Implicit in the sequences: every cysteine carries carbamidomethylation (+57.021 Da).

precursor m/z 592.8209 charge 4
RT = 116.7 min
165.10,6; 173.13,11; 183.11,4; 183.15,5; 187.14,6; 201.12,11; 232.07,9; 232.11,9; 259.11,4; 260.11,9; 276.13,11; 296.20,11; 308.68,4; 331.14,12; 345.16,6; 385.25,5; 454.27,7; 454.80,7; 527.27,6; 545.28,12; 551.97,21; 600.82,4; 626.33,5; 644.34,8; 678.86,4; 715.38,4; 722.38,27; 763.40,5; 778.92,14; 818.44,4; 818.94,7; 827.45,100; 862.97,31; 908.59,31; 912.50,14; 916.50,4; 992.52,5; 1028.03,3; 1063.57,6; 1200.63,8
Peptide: VTLACVAPLSGVHFQLWRGEK, 0.75
Observed mass: 2367.254 Da
Identified fragments:
827.45  y14++
862.97  y15++
722.38  y12++
551.97  y14+++
778.92  y13++
912.50  y16++
331.14  int ACV
545.28  b5+
201.12  b2+
296.20  b3-H2O+
173.13  a2+
276.13  int FQ
232.11  int CV-CO
232.07  int AC
260.11  int CV
1200.63  y9+
644.34  b6+
818.94  y14-NH3++
454.27  int PLSGV
527.27  b5-H2O+
1063.57  y8+
345.16  int LAC
385.25  b4+
992.52  y17++
626.33  b6-H2O+
678.86  y11++
818.44  y14-H2O++
600.82  y9++
916.50  y7+
183.11  b2-H2O+
715.38  b7+
1028.03  y18++

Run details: Origin (species): Macaca mulatta. Recorded for this sample: material: depleted plasma; health: cortical injury of primary motor cortex; time: 14 days after injury (before second infusion). Proteolysis was carried out with trypsin. The mass spectrometer used was Orbitrap Fusion Lumos, with HCD as the fragmentation method.